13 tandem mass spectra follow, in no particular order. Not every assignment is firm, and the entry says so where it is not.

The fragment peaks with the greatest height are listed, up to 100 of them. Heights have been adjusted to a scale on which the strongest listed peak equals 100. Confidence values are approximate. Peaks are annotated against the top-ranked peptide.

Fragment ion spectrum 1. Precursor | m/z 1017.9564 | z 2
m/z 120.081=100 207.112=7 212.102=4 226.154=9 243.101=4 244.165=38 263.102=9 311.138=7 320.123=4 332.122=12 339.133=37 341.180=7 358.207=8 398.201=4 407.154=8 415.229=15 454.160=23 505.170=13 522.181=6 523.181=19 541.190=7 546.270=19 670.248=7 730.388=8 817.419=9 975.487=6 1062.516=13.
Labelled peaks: {"244.165": "y2", "358.207": "y3", "415.229": "y4", "546.270": "y5", "730.388": "y7", "817.419": "y8", "975.487": "y10", "1062.516": "y11", "339.133": "b2", "454.160": "b3", "541.190": "b4", "226.154": "y2-H2O", "341.180": "y3-NH3", "398.201": "y4-NH3", "523.181": "b4-H2O", "670.248": "b5-H2O", "311.138": "a2", "212.102": "NP internal", "263.102": "FD internal", "320.123": "FGD internal", "407.154": "DSFG internal", "120.081": "imm(F)"}
Shortlist:
1. [Formyl]-YFDSFGDLSSASAIMGNPK - 0.85
Precursor neutral mass: 2033.898 Da

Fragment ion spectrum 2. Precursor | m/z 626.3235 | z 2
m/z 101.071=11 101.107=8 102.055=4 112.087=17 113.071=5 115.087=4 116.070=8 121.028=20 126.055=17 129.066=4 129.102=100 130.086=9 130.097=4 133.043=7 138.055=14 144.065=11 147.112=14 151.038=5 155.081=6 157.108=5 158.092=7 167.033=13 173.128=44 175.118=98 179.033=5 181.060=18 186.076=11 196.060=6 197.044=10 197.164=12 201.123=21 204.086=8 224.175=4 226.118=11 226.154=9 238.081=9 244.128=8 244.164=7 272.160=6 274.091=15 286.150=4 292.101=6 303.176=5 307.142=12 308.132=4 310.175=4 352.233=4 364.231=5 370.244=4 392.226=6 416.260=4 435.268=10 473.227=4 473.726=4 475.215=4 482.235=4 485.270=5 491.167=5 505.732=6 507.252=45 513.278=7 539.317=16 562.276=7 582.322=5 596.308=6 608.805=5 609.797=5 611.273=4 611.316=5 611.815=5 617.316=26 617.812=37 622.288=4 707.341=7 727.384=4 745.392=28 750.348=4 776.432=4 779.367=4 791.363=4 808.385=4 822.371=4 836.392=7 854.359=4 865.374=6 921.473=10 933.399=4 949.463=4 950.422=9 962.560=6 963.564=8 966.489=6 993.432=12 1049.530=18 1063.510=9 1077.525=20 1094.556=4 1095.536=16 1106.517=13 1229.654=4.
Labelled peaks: {"175.118": "y1", "303.176": "y2", "416.260": "y3", "745.392": "y6", "505.732": "y8++", "562.276": "y9++", "370.244": "b3", "507.252": "b4", "836.392": "b7", "949.463": "b8", "1077.525": "b9", "157.108": "y1-H2O", "158.092": "y1-NH3", "286.150": "y2-NH3", "513.278": "y4-NH3", "727.384": "y6-H2O", "865.374": "y7-NH3", "993.432": "y8-NH3", "1106.517": "y9-NH3", "224.175": "b2-H2O", "352.233": "b3-H2O", "101.107": "a1", "808.385": "a7", "921.473": "a8", "1049.530": "a9", "617.316": "precursor-H2O++", "617.812": "precursor-NH3++", "101.071": "imm(Q)", "112.087": "imm(R-NH3)"}
Shortlist:
1. KLQDQSNIQR plus a sodium ion in place of a proton (+21.982 Da), site not determined - 0.90
Precursor neutral mass: 1250.632 Da

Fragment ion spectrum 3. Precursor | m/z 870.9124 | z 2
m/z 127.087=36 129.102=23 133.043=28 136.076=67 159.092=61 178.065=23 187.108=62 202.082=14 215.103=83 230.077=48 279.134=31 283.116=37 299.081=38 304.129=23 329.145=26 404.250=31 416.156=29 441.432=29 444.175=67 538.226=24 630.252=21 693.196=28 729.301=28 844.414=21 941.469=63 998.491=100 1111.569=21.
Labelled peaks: {"404.250": "y4", "844.414": "y8", "941.469": "y9", "998.491": "y10", "1111.569": "y11", "215.103": "b2", "329.145": "b3", "444.175": "b4", "630.252": "b5", "129.102": "y1-H2O", "187.108": "a2", "202.082": "ND-CO internal", "230.077": "ND internal", "416.156": "NDW internal", "538.226": "PPNNN[Deamidated] internal", "159.092": "imm(W)"}
Shortlist:
1. DVNDWIGPPNNN[Deamidated]GVTK - 0.80
2. DVNDWIGPPN[Deamidated]NNGVTK - 0.10
3. DVNDWIGPPNN[Deamidated]NGVTK - 0.10
Precursor neutral mass: 1739.810 Da

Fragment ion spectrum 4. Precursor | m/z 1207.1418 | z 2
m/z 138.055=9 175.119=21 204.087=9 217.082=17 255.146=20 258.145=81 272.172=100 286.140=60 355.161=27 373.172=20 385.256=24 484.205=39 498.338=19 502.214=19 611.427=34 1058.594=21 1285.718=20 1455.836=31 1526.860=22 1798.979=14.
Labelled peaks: {"175.119": "y1", "272.172": "y2", "385.256": "y3", "498.338": "y4", "611.427": "y5", "1058.594": "y9", "1285.718": "y11", "1455.836": "y13", "1526.860": "y14", "1798.979": "y17", "286.140": "b2", "373.172": "b3", "502.214": "b4", "255.146": "y2-NH3", "355.161": "b3-H2O", "484.205": "b4-H2O", "258.145": "a2", "217.082": "SE internal"}
Shortlist:
1. [Carbamidomethyl]-DISEINSAAGLNLFQGDILLPR - 0.70
Precursor neutral mass: 2412.269 Da

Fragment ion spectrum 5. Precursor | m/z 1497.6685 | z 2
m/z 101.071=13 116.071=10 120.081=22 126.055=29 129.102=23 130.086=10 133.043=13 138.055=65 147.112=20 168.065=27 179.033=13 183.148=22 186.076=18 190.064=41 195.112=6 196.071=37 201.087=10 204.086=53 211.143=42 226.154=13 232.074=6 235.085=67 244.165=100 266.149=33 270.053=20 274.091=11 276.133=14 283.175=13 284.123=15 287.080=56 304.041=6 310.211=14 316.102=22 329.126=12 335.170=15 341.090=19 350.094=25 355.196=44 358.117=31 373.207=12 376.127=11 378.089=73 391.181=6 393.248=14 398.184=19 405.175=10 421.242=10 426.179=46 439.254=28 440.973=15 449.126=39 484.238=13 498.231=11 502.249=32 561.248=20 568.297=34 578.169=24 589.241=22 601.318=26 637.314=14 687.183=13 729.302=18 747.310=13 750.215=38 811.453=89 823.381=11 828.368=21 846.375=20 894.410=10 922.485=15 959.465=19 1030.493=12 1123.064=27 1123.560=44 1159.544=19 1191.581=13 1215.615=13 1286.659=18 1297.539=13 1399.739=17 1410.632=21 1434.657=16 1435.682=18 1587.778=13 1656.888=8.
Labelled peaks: {"147.112": "y1", "244.165": "y2", "373.207": "y3", "502.249": "y4", "601.318": "y5", "811.453": "y7", "1215.615": "y10", "1286.659": "y11", "1399.739": "y12", "1656.888": "y15", "1123.064": "y20++", "378.089": "b2", "449.126": "b3", "578.169": "b4", "750.215": "b6", "129.102": "y1-H2O", "130.086": "y1-NH3", "226.154": "y2-H2O", "355.196": "y3-H2O", "484.238": "y4-H2O", "922.485": "y8-NH3", "190.064": "a1", "350.094": "a2", "266.149": "PPA internal", "310.211": "PLV internal", "329.126": "PAC[Carbamidomethyl] internal", "405.175": "EFQ internal", "426.179": "PPAC[Carbamidomethyl] internal", "439.254": "PLVE internal", "568.297": "PLVEE internal", "589.241": "PPAC[Carbamidomethyl]Y internal", "101.071": "imm(Q)", "120.081": "imm(F)", "133.043": "imm(C(cam))", "1123.560": "y20++ M+1"}
Shortlist:
1. [Carbamidomethyl]-C[Carbamidomethyl]C[Carbamidomethyl]AEGDPPAC[Carbamidomethyl]YGTVLAEFQPLVEEPK - 0.90
Precursor neutral mass: 2993.322 Da

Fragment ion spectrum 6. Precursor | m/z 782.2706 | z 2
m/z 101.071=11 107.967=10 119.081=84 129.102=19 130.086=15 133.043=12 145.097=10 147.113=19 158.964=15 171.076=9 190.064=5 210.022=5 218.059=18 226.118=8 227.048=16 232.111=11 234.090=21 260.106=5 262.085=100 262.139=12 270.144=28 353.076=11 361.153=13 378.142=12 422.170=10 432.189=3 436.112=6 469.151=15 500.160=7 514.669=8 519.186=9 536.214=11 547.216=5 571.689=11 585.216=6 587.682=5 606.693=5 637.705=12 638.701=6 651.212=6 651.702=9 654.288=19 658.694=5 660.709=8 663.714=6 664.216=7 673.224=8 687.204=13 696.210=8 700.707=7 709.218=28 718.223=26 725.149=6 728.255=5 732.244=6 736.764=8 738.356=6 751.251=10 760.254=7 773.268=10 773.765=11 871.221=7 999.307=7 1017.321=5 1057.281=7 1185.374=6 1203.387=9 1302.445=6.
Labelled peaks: {"147.113": "y1", "262.139": "y2", "422.170": "y3", "536.214": "y4", "1017.321": "y8", "1203.387": "y10", "1302.445": "y11", "262.085": "b2", "361.153": "b3", "432.189": "b4", "547.216": "b5", "129.102": "y1-H2O", "130.086": "y1-NH3", "519.186": "y4-NH3", "999.307": "y8-H2O", "500.160": "y8-H2O++", "1185.374": "y10-H2O", "234.090": "a2", "773.268": "precursor-H2O++", "353.076": "E[Cation:Ca]NA internal", "133.043": "imm(C(cam))", "773.765": "precursor-H2O++ M+1"}
Shortlist:
1. TC[Carbamidomethyl]VADENAENC[Carbamidomethyl]DK, carrying a calcium ion in place of two protons (+37.947 Da) at an undetermined site - 0.90
Precursor neutral mass: 1562.527 Da

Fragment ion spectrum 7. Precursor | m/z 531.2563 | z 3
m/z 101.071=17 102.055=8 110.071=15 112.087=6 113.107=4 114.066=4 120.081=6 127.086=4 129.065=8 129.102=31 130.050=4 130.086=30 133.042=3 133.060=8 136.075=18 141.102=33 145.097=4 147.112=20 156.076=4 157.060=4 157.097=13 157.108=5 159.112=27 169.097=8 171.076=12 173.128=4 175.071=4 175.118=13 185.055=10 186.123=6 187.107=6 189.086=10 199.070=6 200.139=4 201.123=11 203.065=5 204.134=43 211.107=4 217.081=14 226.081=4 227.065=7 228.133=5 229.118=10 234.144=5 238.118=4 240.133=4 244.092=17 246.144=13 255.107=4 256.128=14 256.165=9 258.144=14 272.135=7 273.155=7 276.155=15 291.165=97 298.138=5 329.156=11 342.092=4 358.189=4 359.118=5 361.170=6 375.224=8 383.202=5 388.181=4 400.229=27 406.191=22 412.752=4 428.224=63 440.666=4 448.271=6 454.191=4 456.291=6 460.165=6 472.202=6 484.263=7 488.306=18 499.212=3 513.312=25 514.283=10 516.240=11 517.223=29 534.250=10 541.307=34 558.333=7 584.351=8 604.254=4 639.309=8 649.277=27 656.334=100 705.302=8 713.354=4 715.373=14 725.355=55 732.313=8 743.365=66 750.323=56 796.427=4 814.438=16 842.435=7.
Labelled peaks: {"204.134": "y1", "291.165": "y2", "406.191": "y3", "534.250": "y4", "649.277": "y5", "750.323": "y6", "272.135": "b2", "329.156": "b3", "428.224": "b4", "541.307": "b5", "656.334": "b6", "743.365": "b7", "842.435": "b8", "186.123": "y1-H2O", "187.107": "y1-NH3", "273.155": "y2-H2O", "388.181": "y3-H2O", "516.240": "y4-H2O", "517.223": "y4-NH3", "732.313": "y6-H2O", "255.107": "b2-NH3", "156.076": "b3-H2O++", "639.309": "b6-NH3", "725.355": "b7-H2O", "400.229": "a4", "513.312": "a5", "715.373": "a7", "814.438": "a8", "129.102": "GV-CO internal", "157.097": "GV internal", "173.128": "VT-CO internal", "175.071": "DS-CO internal", "185.055": "DS-H2O internal", "189.086": "TD-CO internal", "199.070": "TD-H2O internal", "201.123": "VT internal", "203.065": "DS internal", "217.081": "TD internal", "229.118": "LD internal", "244.092": "DQ internal", "359.118": "DQD internal", "460.165": "TDQD internal", "101.071": "imm(Q)", "112.087": "imm(R-NH3)"}
Shortlist:
1. RDGVLDSVTDQDSK[Carbamidomethyl] - 0.55
2. RDGVLDSVTDQD[Carbamidomethyl]SK - 0.05
Precursor neutral mass: 1590.747 Da

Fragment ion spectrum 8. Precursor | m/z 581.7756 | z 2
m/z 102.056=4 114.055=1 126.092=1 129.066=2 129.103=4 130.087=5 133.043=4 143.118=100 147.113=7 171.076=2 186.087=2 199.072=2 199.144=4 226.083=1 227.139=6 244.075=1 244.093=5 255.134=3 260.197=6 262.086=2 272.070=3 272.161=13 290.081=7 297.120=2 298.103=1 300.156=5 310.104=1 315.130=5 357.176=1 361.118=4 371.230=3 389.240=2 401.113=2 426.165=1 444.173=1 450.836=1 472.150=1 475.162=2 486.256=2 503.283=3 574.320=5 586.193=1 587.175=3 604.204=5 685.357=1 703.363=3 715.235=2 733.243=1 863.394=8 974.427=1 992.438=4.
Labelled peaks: {"147.113": "y1", "260.197": "y2", "389.240": "y3", "503.283": "y4", "574.320": "y5", "703.363": "y6", "863.394": "y7", "992.438": "y8", "300.156": "b2", "129.103": "y1-H2O", "130.087": "y1-NH3", "371.230": "y3-H2O", "486.256": "y4-NH3", "685.357": "y6-H2O", "974.427": "y8-H2O", "143.118": "a1", "272.161": "a2", "186.087": "AN internal", "226.083": "NE-H2O internal", "244.093": "NE internal", "262.086": "EC[Carbamidomethyl]-CO internal", "272.070": "EC[Carbamidomethyl]-H2O internal", "290.081": "EC[Carbamidomethyl] internal", "297.120": "EAN-H2O internal", "315.130": "EAN internal", "357.176": "NEI internal", "361.118": "C[Carbamidomethyl]EA internal", "444.173": "EANE internal", "475.162": "C[Carbamidomethyl]EAN internal", "102.056": "imm(E)", "133.043": "imm(C(cam))"}
Shortlist:
1. [Carbamidomethyl]-LEC[Carbamidomethyl]EANEIK - 0.90
Precursor neutral mass: 1161.537 Da

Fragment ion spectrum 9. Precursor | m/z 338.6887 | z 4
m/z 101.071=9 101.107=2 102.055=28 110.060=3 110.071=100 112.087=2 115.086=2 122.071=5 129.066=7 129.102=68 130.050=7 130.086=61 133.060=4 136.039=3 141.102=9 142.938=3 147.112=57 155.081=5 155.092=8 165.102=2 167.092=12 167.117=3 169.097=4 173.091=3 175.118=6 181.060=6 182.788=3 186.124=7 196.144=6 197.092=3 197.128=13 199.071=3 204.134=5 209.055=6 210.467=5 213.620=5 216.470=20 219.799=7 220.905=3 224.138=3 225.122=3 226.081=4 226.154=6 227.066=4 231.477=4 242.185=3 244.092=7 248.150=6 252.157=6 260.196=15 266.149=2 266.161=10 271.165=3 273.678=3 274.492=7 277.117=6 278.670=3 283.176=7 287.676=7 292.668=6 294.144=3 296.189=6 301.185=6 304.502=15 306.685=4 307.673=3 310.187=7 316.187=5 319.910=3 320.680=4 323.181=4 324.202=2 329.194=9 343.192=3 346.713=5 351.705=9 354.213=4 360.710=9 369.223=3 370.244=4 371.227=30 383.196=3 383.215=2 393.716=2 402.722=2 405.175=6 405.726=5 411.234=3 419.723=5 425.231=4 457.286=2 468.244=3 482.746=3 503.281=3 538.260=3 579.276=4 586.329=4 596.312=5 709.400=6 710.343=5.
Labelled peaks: {"147.112": "y1", "260.196": "y2", "503.281": "y4", "323.181": "b2", "310.187": "b5++", "360.710": "b6++", "425.231": "b7++", "482.746": "b8++", "129.102": "y1-H2O", "130.086": "y1-NH3", "242.185": "y2-H2O", "370.244": "y3-H2O", "371.227": "y3-NH3", "351.705": "b6-H2O++", "538.260": "b9-NH3++", "167.092": "a1", "283.176": "KAT-H2O internal", "301.185": "KAT internal", "101.071": "imm(Q)", "101.107": "imm(K)", "102.055": "imm(E)", "110.071": "imm(H)"}
Shortlist:
1. [Carbamidomethyl]-HKPKATEDQLK - 0.40
2. HKPK[Carbamidomethyl]ATEDQLK - 0.15
3. H[Carbamidomethyl]KPKATEDQLK - 0.10
Precursor neutral mass: 1350.726 Da

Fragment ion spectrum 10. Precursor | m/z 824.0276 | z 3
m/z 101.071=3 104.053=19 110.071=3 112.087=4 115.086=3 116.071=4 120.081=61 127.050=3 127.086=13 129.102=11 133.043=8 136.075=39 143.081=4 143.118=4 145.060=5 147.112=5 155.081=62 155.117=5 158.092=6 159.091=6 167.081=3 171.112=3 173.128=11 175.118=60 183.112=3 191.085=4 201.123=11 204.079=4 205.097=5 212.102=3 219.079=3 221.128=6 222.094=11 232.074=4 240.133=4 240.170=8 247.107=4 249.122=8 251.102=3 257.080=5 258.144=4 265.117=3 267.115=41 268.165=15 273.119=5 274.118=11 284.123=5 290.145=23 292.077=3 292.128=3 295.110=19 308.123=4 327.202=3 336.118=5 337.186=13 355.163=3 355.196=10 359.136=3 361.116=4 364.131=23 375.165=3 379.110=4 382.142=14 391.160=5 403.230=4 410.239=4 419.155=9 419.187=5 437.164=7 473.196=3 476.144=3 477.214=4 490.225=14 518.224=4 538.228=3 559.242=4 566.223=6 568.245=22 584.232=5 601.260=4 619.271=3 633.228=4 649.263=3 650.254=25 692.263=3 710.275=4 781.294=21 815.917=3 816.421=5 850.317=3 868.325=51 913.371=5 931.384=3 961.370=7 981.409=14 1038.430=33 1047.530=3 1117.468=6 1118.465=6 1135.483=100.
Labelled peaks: {"175.118": "y1", "290.145": "y2", "419.187": "y3", "490.225": "y4", "650.254": "y5", "781.294": "y6", "868.325": "y7", "981.409": "y8", "1038.430": "y9", "568.245": "y10++", "295.110": "b2", "382.142": "b3", "931.384": "b8", "1135.483": "b10", "158.092": "y1-NH3", "273.119": "y2-NH3", "473.196": "y4-NH3", "633.228": "y5-NH3", "850.317": "y7-H2O", "559.242": "y10-H2O++", "364.131": "b3-H2O", "477.214": "b4-H2O", "649.263": "b6-H2O", "913.371": "b8-H2O", "1117.468": "b10-H2O", "267.115": "a2", "127.050": "GS-H2O internal", "127.086": "PG-CO internal", "143.118": "GL-CO internal", "145.060": "GS internal", "155.081": "PG internal", "171.112": "GL internal", "173.128": "SI-CO internal", "183.112": "SI-H2O internal", "191.085": "SM-CO internal", "201.123": "SI internal", "204.079": "C[Carbamidomethyl]A-CO internal", "205.097": "FG internal", "219.079": "SM internal", "221.128": "TF-CO internal", "232.074": "C[Carbamidomethyl]A internal", "240.133": "GSL-H2O internal", "247.107": "YT-H2O internal", "249.122": "TF internal", "251.102": "YS internal", "258.144": "GSL internal", "265.117": "YT internal", "268.165": "LPG internal", "274.118": "FGS-H2O internal", "292.077": "MC[Carbamidomethyl] internal", "292.128": "FGS internal", "336.118": "N[Deamidated]GY internal", "355.196": "GSLP internal", "361.116": "C[Carbamidomethyl]AE internal", "379.110": "SMC[Carbamidomethyl] internal", "437.164": "N[Deamidated]GYT internal", "476.144": "C[Carbamidomethyl]AED internal", "104.053": "imm(M)", "112.087": "imm(R-NH3)", "120.081": "imm(F)", "133.043": "imm(C(cam))", "136.075": "imm(Y)", "1118.465": "b10-H2O M+1"}
Shortlist:
1. MYSIN[Deamidated]GYTFGSLPGLSMC[Carbamidomethyl]AEDR - 0.95
Precursor neutral mass: 2469.061 Da

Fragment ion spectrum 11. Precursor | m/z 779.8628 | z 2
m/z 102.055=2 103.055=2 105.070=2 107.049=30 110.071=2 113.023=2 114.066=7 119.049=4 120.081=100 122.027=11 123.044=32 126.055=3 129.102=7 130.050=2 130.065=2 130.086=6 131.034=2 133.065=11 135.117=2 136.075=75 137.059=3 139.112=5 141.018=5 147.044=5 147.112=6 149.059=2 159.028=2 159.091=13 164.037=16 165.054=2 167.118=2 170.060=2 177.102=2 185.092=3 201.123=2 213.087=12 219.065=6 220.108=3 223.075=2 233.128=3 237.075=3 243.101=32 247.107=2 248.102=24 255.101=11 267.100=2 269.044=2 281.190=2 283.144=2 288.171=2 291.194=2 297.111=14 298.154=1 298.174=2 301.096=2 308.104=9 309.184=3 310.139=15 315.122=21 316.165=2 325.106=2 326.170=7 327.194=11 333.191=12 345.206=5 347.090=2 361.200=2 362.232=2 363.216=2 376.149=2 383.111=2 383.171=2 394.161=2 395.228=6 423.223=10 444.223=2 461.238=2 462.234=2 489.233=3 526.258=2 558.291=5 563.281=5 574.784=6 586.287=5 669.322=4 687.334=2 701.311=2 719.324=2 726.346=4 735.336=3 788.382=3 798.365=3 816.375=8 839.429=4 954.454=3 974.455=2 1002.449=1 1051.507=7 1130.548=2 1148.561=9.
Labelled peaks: {"147.112": "y1", "333.191": "y2", "462.234": "y3", "563.281": "y4", "726.346": "y5", "839.429": "y6", "954.454": "y7", "1051.507": "y8", "526.258": "y8++", "1148.561": "y9", "574.784": "y9++", "248.102": "b2", "129.102": "y1-H2O", "130.086": "y1-NH3", "316.165": "y2-NH3", "444.223": "y3-H2O", "1130.548": "y9-H2O", "220.108": "a2", "383.171": "a3", "185.092": "PD-CO internal", "213.087": "PD internal", "310.139": "PPD internal", "326.170": "PDI internal", "376.149": "YTE-H2O internal", "394.161": "YTE internal", "423.223": "PPDI internal", "489.233": "PDIY internal", "586.287": "PPDIY internal", "687.334": "PPDIYT internal", "719.324": "PDIYTE internal", "102.055": "imm(E)", "120.081": "imm(F)", "136.075": "imm(Y)", "159.091": "imm(W)"}
Shortlist:
1. [Carbamyl]-GFYPPDIYTEWK - 0.85
Precursor neutral mass: 1557.711 Da

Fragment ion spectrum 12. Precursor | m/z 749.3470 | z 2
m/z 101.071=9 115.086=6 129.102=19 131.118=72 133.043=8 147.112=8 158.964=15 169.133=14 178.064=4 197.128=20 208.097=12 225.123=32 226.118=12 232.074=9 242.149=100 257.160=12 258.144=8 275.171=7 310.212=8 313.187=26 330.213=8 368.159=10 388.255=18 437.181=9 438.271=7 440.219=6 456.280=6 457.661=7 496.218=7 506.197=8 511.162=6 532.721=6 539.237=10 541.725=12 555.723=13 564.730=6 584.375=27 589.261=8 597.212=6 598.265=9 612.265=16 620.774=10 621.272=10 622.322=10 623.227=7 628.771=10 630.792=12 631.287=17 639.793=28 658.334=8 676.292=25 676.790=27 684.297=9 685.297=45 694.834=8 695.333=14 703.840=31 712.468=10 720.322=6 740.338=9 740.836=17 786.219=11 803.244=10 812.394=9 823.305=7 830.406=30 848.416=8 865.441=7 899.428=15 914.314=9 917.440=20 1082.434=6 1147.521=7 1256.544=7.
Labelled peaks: {"147.112": "y1", "275.171": "y2", "388.255": "y3", "584.375": "y5", "712.468": "y6", "865.441": "y7", "1256.544": "y10", "628.771": "y10++", "242.149": "b2", "313.187": "b3", "786.219": "b6", "914.314": "b7", "457.661": "b7++", "555.723": "b9++", "612.265": "b10++", "676.292": "b11++", "129.102": "y1-H2O", "257.160": "y2-H2O", "258.144": "y2-NH3", "848.416": "y7-NH3", "684.297": "y11-NH3++", "225.123": "b2-NH3", "740.338": "precursor-H2O++", "740.836": "precursor-NH3++", "310.212": "PVL internal", "438.271": "PVLQ internal", "101.071": "imm(Q)", "133.043": "imm(C(cam))", "676.790": "b11++ M+1"}
Shortlist:
1. LQAC[Carbamidomethyl]C[Carbamidomethyl]DKPVLQK plus a calcium ion in place of two protons (+37.947 Da), site not determined - 0.90
Precursor neutral mass: 1496.679 Da

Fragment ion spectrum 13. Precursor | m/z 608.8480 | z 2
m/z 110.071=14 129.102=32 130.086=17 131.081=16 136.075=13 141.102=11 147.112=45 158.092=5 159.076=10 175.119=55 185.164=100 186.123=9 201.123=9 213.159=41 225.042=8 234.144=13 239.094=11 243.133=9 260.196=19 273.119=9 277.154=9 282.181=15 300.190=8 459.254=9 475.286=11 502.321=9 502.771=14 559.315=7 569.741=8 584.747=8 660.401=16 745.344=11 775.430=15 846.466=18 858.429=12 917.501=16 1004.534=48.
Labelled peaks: {"147.112": "y1", "260.196": "y2", "475.286": "y4", "660.401": "y5", "775.430": "y6", "846.466": "y7", "917.501": "y8", "459.254": "y8++", "1004.534": "y9", "502.771": "y9++", "559.315": "y10++", "213.159": "b2", "300.190": "b3", "129.102": "y1-H2O", "130.086": "y1-NH3", "282.181": "b3-H2O", "185.164": "a2", "131.081": "SA-CO internal", "159.076": "SA internal", "201.123": "LS internal"}
Shortlist:
1. VLSAADK[Carbamidomethyl]TNIK - 0.75
Precursor neutral mass: 1215.681 Da

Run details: The sample under study is from Rattus norvegicus. The proteins had been digested by trypsin.